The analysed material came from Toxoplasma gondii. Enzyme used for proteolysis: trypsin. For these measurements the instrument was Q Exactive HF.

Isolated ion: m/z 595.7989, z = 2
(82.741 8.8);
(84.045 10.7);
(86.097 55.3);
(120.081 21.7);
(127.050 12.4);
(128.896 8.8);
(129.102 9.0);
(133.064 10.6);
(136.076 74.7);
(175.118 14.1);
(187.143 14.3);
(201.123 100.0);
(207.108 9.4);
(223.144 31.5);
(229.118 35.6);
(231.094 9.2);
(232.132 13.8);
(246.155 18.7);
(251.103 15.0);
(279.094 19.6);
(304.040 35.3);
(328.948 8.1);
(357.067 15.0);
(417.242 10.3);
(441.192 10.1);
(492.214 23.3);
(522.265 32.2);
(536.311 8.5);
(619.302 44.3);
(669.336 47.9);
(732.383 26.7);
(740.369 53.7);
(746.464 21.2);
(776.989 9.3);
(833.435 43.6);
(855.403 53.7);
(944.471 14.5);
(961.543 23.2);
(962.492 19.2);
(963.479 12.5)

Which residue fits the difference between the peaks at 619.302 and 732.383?
Measured gap 113.081 versus residue mass 113.084: a match to leucine or isoleucine (L/I).

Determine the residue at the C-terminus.
It is arginine (R).

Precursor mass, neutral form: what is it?
That works out to 1189.583 Da: (m/z − 1.00728) × 2.

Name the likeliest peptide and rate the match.
* DLETISDELR | 99%

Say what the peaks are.
y1: 175.118
y3: 417.242
y5: 619.302
y6: 732.383
y7: 833.435
y8: 962.492
b2: 229.118
y8-H2O: 944.471
b4-H2O: 441.192
a2: 201.123
imm(E-H2O): 84.045
imm(L/I): 86.097

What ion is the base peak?
m/z 201.123 is a2: the first 2 residues (DL), charge 1+, minus CO.

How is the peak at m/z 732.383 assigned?
m/z 732.383 is labelled y6, which refers to the last 6 residues (ISDELR), charge 1+.